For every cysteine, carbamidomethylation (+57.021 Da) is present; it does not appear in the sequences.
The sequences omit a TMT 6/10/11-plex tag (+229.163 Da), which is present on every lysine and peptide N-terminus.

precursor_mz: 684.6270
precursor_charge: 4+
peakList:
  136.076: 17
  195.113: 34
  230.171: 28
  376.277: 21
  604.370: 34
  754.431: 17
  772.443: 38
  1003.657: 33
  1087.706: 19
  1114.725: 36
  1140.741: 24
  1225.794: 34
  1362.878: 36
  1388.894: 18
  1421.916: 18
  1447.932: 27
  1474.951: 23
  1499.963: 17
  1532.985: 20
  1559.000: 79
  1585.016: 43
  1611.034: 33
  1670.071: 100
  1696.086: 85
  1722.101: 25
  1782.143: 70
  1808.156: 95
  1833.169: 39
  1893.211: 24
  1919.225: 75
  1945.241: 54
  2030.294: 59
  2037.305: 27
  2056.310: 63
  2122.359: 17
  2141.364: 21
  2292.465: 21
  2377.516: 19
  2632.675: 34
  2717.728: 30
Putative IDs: {"ALAETGIAVPSYYNPAAVNPMK": "toss-up, 60%", "something unlisted": "toss-up, 40%"}
Labelled peaks:
136.076 immonium Y
230.171 intact tag
376.277 y1
604.370 y3
754.431 b6-H2O
772.443 b6

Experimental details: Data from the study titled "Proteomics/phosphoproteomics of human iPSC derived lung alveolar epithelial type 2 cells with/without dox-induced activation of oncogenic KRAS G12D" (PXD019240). Derived from Homo sapiens. Human iPSC-derived alveolar epithelial type 2 cells (iAEC2s) engineered with a doxycycline-inducible oncogenic KRAS G12D cassette were used to model the earliest events of lung adenocarcinoma initiation. Dox-exposed and vehicle-exposed cells were compared by TMT-labelled deep proteomics and phosphoproteomics; all eight samples were pooled in one TMT set, so every run holds both conditions. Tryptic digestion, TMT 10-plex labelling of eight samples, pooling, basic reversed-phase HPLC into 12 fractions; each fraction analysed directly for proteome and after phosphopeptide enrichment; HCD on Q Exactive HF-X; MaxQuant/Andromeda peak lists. Sample conditions: strain: iPSC line with NKX2-1 GFP and SFTPC tdTomato reporters; material: iPSC-derived alveolar epithelial type 2 cells; genotype: doxycycline-inducible KRAS G12D in AAVS1; extract: whole proteome; tmt mix: doxycycline vs vehicle. Digestion protease: trypsin. Data acquired on Q Exactive HF-X. Note that fragments of known charge are reported as if singly charged.